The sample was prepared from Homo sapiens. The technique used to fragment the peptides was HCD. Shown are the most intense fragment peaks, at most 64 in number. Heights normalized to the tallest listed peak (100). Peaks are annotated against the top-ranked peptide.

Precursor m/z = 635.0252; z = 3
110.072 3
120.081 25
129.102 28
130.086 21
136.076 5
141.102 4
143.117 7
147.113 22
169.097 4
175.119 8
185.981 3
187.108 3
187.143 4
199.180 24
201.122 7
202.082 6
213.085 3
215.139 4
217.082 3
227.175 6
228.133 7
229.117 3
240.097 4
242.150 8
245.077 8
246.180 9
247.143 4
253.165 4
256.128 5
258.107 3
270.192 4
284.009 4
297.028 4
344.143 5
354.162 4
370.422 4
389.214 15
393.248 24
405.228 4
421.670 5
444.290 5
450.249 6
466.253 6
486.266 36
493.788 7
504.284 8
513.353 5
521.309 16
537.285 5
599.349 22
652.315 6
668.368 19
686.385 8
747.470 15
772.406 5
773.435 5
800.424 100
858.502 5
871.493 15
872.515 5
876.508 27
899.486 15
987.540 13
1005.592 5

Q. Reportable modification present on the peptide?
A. Yes, as follows: acetylation on the N-terminus.

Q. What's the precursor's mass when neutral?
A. 1902.054 Da, the result of (m/z minus 1.00728) times 3.

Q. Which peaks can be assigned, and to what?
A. [(147.113, "y1 +K"), (246.180, "y2 +V"), (393.248, "y3 +F"), (521.309, "y4 +Q"), (747.470, "y6 +LL"), (876.508, "y7 +E"), (599.349, "b5"), (686.385, "b6 +S"), (800.424, "b7 +N"), (899.486, "b8 +V"), (450.249, "b8^2+"), (129.102, "y1-18"), (130.086, "y1-17"), (504.284, "y4-17"), (858.502, "y7-18"), (987.540, "y8-17"), (493.788, "y8-18^2+"), (668.368, "b6-18"), (871.493, "a8"), (199.180, "internal LL-28"), (201.122, "internal LS"), (202.082, "internal SN"), (217.082, "internal TD"), (227.175, "internal LL"), (228.133, "internal VQ"), (229.117, "internal DL"), (240.097, "internal QE-18"), (242.150, "internal LQ"), (247.143, "internal FV"), (258.107, "internal QE"), (120.081, "immonium F")]

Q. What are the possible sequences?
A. (ac)-VKTDLSNVQELLQFVK
Confidence: probable

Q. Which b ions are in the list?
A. b5, b6, b7 and b8.

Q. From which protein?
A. Protein O-glucosyltransferase 1 (POGLUT1, Q8NBL1), residues 314 to 329.

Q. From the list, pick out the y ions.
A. y1, y2, y3, y4, y6 and y7.

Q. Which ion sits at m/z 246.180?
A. The signal at m/z 246.180 corresponds to y2, namely the last 2 residues (VK), charge 1+.